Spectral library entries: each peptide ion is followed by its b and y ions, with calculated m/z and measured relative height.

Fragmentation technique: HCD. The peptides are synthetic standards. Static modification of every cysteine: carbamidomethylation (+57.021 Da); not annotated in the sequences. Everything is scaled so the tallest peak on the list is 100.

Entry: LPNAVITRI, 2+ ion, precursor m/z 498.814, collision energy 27
132.10;1 (y1)
211.14;8 (b2)
251.67;1 (y4^2)
288.20;1 (y2)
301.21;1 (y5^2)
325.19;4 (b3)
336.72;1 (y6^2)
389.25;7 (y3)
393.75;1 (y7^2)
396.22;6 (b4)
433.27;5 (b8^2)
442.27;100 (y8^2)
495.29;3 (b5)
502.33;21 (y4)
601.40;14 (y5)
608.38;1 (b6)
672.44;10 (y6)
709.42;1 (b7)
786.48;18 (y7)
865.53;1 (b8)
883.54;5 (y8)

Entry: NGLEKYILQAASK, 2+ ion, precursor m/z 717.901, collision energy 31
147.11;46 (y1)
172.07;62 (b2)
234.14;80 (y2)
285.16;93 (b3)
305.18;44 (y3)
376.22;49 (y4)
414.20;35 (b4)
504.28;33 (y5)
511.31;10 (y9^2)
530.30;19 (b9^2)
542.29;12 (b5)
565.81;23 (b10^2)
575.83;17 (y10^2)
617.36;64 (y6)
632.37;15 (y11^2)
660.88;44 (y12^2)
705.36;37 (b6)
730.45;55 (y7)
818.44;32 (b7)
893.51;100 (y8)
931.52;27 (b8)
1021.60;77 (y9)
1059.58;17 (b9)
1130.62;12 (b10)
1150.65;79 (y10)
1201.66;18 (b11)
1288.69;7 (b12)

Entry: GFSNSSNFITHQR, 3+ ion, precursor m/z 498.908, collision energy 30
175.12;10 (y1)
205.10;33 (b2)
220.62;2 (y3^2)
271.15;6 (y4^2)
292.13;6 (b3)
303.18;20 (y2)
327.69;4 (y5^2)
401.22;8 (y6^2)
440.24;31 (y3)
458.24;10 (y7^2)
501.76;17 (y8^2)
541.28;100 (y4)
545.28;33 (y9^2)
602.30;19 (y10^2)
645.81;64 (y11^2)
654.37;49 (y5)
801.44;30 (y6)
915.48;20 (y7)
1002.51;16 (y8)
1089.54;12 (y9)

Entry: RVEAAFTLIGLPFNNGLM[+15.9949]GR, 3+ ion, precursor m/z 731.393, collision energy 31
175.12;15 (y1)
232.14;4 (y2)
388.21;5 (b7^2)
444.75;12 (b8^2)
501.29;7 (b9^2)
511.25;77 (y9^2)
529.80;9 (b10^2)
549.28;8 (y5)
567.79;6 (y10^2)
663.32;7 (y6)
775.41;27 (b7)
777.37;20 (y7)
888.49;45 (b8)
904.48;6 (y17^2)
924.44;10 (y8)
1001.58;6 (b9)
1021.49;100 (y9)
1058.60;61 (b10)
1171.68;29 (b11)
1191.59;13 (y11)

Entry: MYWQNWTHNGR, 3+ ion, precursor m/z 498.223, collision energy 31
175.12;8 (y1)
232.14;16 (y2)
242.12;10 (y4^2)
292.65;6 (y5^2)
295.11;22 (b2)
346.18;34 (y3)
385.69;8 (y6^2)
442.71;20 (y7^2)
481.19;4 (b3)
483.24;59 (y4)
506.74;29 (y8^2)
574.24;3 (b8^2)
584.29;76 (y5)
599.78;77 (y9^2)
681.31;38 (y10^2)
770.37;45 (y6)
884.41;100 (y7)
1012.47;38 (y8)

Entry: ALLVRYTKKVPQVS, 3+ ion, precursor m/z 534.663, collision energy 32
106.05;19 (y1)
185.13;58 (b2)
205.12;24 (y2)
277.19;1 (b5^2)
298.21;6 (b3)
333.18;2 (y3)
397.28;1 (b4)
430.23;33 (y4)
473.30;1 (b8^2)
529.30;6 (y5)
537.35;7 (b9^2)
553.38;2 (b5)
586.88;26 (b10^2)
603.35;4 (y10^2)
635.41;4 (b11^2)
652.89;24 (y11^2)
699.43;59 (b12^2)
709.43;100 (y12^2)
716.45;1 (b6)
748.97;12 (b13^2)
765.97;12 (y13^2)
785.49;1 (y7)
817.49;3 (b7)
945.59;3 (b8)
1073.68;2 (b9)
1172.75;4 (b10)

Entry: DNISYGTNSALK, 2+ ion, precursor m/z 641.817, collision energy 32
147.11;4 (y1)
230.08;100 (b2)
260.20;4 (y2)
331.23;4 (y3)
343.16;10 (b3)
418.27;5 (y4)
427.22;1 (y8^2)
430.19;4 (b4)
532.31;4 (y5)
633.36;4 (y6)
650.28;1 (b6)
690.38;31 (y7)
853.44;23 (y8)
940.47;45 (y9)
952.40;1 (b9)
1053.56;6 (y10)

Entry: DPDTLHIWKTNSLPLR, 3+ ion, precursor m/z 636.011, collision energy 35
175.12;74 (y1)
193.13;4 (y3^2)
213.09;39 (b2)
288.20;7 (y2)
328.11;21 (b3)
340.16;3 (b6^2)
385.26;100 (y3)
429.16;20 (b4)
464.78;14 (y8^2)
498.34;27 (y4)
542.25;10 (b5)
557.82;11 (y9^2)
585.37;62 (y5)
604.31;10 (b10^2)
614.36;13 (y10^2)
679.30;22 (b6)
682.89;38 (y11^2)
699.41;66 (y6)
739.44;10 (y12^2)
789.96;14 (y13^2)
792.39;17 (b7)
800.46;86 (y7)
847.47;30 (y14^2)
896.00;4 (y15^2)
928.56;28 (y8)
978.47;8 (b8)
1114.64;50 (y9)
1227.72;19 (y10)

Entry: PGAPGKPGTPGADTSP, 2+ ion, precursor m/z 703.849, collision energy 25
116.07;20 (y1)
155.08;9 (b2)
203.10;22 (y2)
226.12;37 (b3)
304.15;5 (y3)
323.17;4 (b4)
380.19;2 (b5)
494.76;2 (b12^2)
508.29;34 (b6)
552.28;14 (b13^2)
591.29;46 (y13^2)
602.80;23 (b14^2)
626.81;11 (y14^2)
644.29;36 (y7)
646.32;100 (b15^2)
655.32;5 (y15^2)
662.36;2 (b8)
763.41;37 (b9)
899.41;34 (y10)
988.52;7 (b12)
1103.55;14 (b13)
1181.58;22 (y13)
1204.60;13 (b14)
1291.63;13 (b15)
1309.64;2 (y15)

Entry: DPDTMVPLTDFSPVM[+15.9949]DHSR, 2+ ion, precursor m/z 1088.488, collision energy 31
175.12;6 (y1)
213.09;16 (b2)
262.15;5 (y2)
328.11;12 (b3)
399.21;32 (y3)
429.16;50 (b4)
560.20;88 (b5)
654.29;3 (y11^2)
659.27;100 (b6)
661.27;11 (y5)
756.32;2 (b7)
759.36;25 (y13^2)
760.34;14 (y6)
808.89;6 (y14^2)
857.39;21 (y7)
944.43;11 (y8)
970.46;2 (b9)
1030.97;4 (y18^2)
1091.49;15 (y9)
1206.52;9 (y10)
1307.57;8 (y11)
1517.71;71 (y13)
1616.77;2 (y14)

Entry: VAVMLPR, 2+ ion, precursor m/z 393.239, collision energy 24
171.11;66 (b2)
175.12;3 (y1)
258.65;2 (y4^2)
270.18;12 (b3)
272.17;13 (y2)
308.19;14 (y5^2)
343.70;1 (y6^2)
385.26;37 (y3)
401.22;1 (b4)
514.31;1 (b5)
516.30;84 (y4)
615.36;100 (y5)
686.40;44 (y6)